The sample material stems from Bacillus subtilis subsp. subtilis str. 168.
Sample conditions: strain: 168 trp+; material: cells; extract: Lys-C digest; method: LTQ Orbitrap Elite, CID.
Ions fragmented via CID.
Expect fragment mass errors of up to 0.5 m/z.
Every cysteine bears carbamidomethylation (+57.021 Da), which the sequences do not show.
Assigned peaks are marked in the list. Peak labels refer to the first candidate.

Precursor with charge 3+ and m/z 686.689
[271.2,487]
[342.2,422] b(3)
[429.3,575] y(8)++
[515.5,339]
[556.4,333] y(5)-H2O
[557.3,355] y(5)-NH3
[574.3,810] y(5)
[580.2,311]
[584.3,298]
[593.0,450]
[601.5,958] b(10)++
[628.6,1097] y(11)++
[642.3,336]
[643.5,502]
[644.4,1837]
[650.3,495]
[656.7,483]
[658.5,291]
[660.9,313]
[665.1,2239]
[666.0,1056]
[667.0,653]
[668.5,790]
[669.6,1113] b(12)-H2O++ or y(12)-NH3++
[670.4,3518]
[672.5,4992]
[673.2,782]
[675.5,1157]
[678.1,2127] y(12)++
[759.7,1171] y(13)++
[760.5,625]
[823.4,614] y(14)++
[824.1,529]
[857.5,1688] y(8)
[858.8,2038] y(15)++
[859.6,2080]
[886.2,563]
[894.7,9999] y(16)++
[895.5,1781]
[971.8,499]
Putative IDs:
1) (+43.01)-VKAAQYVRQNPGEVCPAK (65%)
2) VK(+43.01)AAQYVRQNPGEVCPAK (25%)
These differ only in where the modification sits.
Taxon: Bacillus subtilis; Precursor neutral mass: 2057.045 Da